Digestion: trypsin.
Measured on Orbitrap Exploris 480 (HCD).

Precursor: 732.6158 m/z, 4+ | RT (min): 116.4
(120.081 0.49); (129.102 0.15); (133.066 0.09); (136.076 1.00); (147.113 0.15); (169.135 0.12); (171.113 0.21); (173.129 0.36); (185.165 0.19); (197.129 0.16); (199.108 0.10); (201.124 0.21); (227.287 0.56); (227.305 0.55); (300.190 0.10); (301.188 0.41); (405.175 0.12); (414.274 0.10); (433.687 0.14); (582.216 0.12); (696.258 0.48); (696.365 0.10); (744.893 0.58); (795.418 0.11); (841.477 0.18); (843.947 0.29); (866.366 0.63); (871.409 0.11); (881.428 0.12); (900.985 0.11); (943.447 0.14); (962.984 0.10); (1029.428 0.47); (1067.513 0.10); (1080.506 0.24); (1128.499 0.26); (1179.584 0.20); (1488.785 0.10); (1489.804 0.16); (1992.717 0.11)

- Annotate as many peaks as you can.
  immonium F = 120.081; y1-H2O = 129.102; immonium Y = 136.076; y1 = 147.113; PV-CO internal = 169.135; IG internal = 171.113; PV internal = 197.129; PT internal = 199.108; b7^2 = 405.175; b8^2 = 433.687; b5 = 582.216; b6 = 696.258; y11^2 = 696.365; y12^2 = 744.893; y13^2 = 795.418; y14^2 = 843.947; b8 = 866.366; y7 = 943.447; b9 = 1029.428; y8 = 1080.506; b10 = 1128.499; y9 = 1179.584; y12 = 1488.785

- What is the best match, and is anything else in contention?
  1. HEDAENIGYVIPTPVIVHFIQ[+0.9840]DYEK 90%

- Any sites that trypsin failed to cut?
  Count: 0.

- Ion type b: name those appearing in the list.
  b5, b6, b7, b8, b9 and b10.

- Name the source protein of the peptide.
  Protease Do-like 9 (DEGP9, Q9FL12), residues 299 to 323 (not unique: other genes encoding it, 1).